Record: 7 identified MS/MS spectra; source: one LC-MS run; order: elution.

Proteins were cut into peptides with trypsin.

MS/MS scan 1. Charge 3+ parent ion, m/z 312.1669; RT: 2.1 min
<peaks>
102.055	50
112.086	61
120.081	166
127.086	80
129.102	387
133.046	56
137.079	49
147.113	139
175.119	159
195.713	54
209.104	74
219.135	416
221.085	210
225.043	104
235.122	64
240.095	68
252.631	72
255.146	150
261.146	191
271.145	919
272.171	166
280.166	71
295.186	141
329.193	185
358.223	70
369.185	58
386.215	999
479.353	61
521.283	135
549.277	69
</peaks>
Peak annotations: 112.086 is immonium R-NH3 | 175.119 is y1 | 255.146 is y2-NH3 | 272.171 is y2 | 358.223 is a3 | 369.185 is b3-NH3 | 386.215 is b3 | 521.283 is a4 | 549.277 is b4
Candidate peptides:
1) TQRYNPR [99%]
Modified residues: none

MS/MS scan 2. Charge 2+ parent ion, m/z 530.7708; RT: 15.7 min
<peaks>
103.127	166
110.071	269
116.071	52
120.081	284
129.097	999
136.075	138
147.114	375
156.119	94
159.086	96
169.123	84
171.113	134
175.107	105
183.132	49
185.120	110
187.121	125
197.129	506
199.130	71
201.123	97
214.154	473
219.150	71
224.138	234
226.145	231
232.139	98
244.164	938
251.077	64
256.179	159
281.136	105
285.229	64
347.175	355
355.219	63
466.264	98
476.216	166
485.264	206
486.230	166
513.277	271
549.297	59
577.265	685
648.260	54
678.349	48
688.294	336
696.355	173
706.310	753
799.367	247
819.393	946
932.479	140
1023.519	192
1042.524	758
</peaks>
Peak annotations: 147.114 is y1 | 214.154 is a2 | 224.138 is b2-H2O | 244.164 is y2 | 347.175 is y3 | 466.264 is b4-H2O | 476.216 is y4 | 577.265 is y5 | 688.294 is y6-H2O | 696.355 is b6-H2O | 706.310 is y6 | 799.367 is b7-H2O | 819.393 is y7 | 932.479 is y8
Candidate peptides:
1) QLLETECPK [99%]
Modified residues: none

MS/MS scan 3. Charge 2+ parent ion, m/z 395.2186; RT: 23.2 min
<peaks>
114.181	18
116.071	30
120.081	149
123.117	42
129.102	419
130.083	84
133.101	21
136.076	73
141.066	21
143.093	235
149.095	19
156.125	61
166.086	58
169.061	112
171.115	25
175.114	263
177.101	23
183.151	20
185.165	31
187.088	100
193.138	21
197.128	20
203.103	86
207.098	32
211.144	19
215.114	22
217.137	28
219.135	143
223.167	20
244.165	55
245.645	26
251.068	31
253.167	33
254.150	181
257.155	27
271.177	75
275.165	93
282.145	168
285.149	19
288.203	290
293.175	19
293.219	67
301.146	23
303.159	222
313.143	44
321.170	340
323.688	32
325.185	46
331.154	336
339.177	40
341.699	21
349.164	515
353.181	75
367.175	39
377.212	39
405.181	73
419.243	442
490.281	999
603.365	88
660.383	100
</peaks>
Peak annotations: 169.061 is b2-H2O | 245.645 is y4^2 | 271.177 is y2-NH3 | 282.145 is b3-H2O | 288.203 is y2 | 353.181 is b4-H2O | 419.243 is y3 | 490.281 is y4 | 603.365 is y5 | 660.383 is y6
Candidate peptides:
1) EGIAMLR [98%]
Modified residues: none

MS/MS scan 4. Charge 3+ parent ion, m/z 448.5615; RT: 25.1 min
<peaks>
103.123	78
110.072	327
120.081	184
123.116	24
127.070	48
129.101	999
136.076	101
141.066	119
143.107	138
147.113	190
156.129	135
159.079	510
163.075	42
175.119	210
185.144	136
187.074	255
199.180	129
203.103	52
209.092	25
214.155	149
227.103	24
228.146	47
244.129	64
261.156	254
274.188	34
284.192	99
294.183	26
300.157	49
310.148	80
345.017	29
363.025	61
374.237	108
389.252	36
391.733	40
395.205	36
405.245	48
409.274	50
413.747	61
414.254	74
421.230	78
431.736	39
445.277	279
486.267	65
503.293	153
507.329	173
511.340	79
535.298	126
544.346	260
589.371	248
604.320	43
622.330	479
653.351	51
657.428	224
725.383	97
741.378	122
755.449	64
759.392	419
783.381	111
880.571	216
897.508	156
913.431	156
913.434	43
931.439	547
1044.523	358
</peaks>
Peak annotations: 110.072 is immonium H | 120.081 is immonium F | 159.079 is a2 | 175.119 is y1 | 187.074 is b2 | 274.188 is y2 | 300.157 is b3 | 535.298 is y4 | 604.320 is y5-H2O | 622.330 is y5 | 741.378 is y6-H2O | 759.392 is y6 | 913.431 is y8-H2O | 931.439 is y8 | 1044.523 is y9
Candidate peptides:
1) DALLGDHSNFVR [99%]
Modified residues: none

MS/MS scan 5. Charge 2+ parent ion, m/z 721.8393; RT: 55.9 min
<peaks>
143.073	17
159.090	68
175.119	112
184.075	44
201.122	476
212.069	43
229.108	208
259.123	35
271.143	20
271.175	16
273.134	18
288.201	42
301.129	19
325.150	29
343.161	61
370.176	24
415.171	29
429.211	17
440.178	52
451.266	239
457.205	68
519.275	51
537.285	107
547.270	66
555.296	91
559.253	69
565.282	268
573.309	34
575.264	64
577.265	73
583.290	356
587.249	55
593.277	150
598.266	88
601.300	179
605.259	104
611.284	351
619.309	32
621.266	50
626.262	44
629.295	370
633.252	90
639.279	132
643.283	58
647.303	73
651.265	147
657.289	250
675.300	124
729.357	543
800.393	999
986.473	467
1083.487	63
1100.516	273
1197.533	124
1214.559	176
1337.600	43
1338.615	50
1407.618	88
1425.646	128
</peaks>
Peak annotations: 159.090 is immonium W | 175.119 is y1 | 201.122 is a2 | 271.175 is y2-NH3 | 273.134 is int(NW-CO) | 288.201 is y2 | 301.129 is int(NW) | 325.150 is b3-H2O | 343.161 is b3 | 415.171 is int(NNW) | 429.211 is a4 | 440.178 is b4-NH3 | 451.266 is y3 | 457.205 is b4 | 626.262 is b5-NH3 | 643.283 is b5 | 729.357 is y5 | 800.393 is y6 | 986.473 is y7 | 1083.487 is y8-NH3 | 1100.516 is y8 | 1197.533 is y9-NH3 | 1214.559 is y9
Candidate peptides:
1) DLNNWAYDYLR [99%]
Modified residues: none

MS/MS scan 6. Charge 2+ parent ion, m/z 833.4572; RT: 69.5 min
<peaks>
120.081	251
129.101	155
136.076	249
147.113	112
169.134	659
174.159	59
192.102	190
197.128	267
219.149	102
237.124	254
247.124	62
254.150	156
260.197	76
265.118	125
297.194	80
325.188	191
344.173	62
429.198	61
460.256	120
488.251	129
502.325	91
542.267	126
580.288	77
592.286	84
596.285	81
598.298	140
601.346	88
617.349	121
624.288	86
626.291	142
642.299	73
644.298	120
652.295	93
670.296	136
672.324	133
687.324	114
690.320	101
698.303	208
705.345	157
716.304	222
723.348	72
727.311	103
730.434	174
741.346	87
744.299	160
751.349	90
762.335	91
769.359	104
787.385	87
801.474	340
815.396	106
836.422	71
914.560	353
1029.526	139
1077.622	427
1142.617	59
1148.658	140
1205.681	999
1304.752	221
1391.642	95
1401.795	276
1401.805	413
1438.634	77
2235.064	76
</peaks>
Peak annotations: 129.101 is y1-H2O | 136.076 is immonium Y | 147.113 is y1 | 237.124 is a2 | 254.150 is int(PVG) | 260.197 is y2 | 265.118 is b2 | 325.188 is int(PVGA) | 429.198 is int(AIDE) | 488.251 is int(PVGAY) | 502.325 is y4 | 617.349 is y5 | 730.434 is y6 | 801.474 is y7 | 914.560 is y8 | 1077.622 is y9 | 1148.658 is y10 | 1205.681 is y11 | 1304.752 is y12 | 1401.795 is y13
Candidate peptides:
1) YTPVGAYLAIDEIIK [99%]
Modified residues: none

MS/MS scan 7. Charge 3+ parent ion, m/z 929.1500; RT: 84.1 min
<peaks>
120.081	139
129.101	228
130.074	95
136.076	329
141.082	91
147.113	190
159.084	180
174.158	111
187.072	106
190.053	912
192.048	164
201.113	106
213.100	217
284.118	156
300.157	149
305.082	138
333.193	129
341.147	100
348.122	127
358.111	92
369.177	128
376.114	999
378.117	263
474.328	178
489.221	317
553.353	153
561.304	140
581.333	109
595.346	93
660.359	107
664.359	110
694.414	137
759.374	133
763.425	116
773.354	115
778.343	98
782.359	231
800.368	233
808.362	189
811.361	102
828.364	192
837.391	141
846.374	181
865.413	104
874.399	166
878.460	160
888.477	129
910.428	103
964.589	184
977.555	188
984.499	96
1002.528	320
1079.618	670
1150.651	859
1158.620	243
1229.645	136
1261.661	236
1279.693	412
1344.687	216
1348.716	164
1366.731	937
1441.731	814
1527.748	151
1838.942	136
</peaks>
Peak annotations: 129.101 is y1-H2O | 136.076 is immonium Y | 147.113 is y1 | 333.193 is y2 | 341.147 is int(PDAG) | 369.177 is int(PEAA) | 561.304 is y4 | 581.333 is b6 | 595.346 is int(PEAALL) | 660.359 is y5 | 694.414 is b7 | 763.425 is b8-H2O | 888.477 is y7 | 977.555 is b10-H2O | 984.499 is y8-H2O | 1002.528 is y8 | 1158.620 is b11 | 1229.645 is y11 | 1344.687 is b13 | 1441.731 is b14
Candidate peptides:
1) VPEAALLSLTYGEPDAGVNEVVDIWK [90%]
Modified residues: none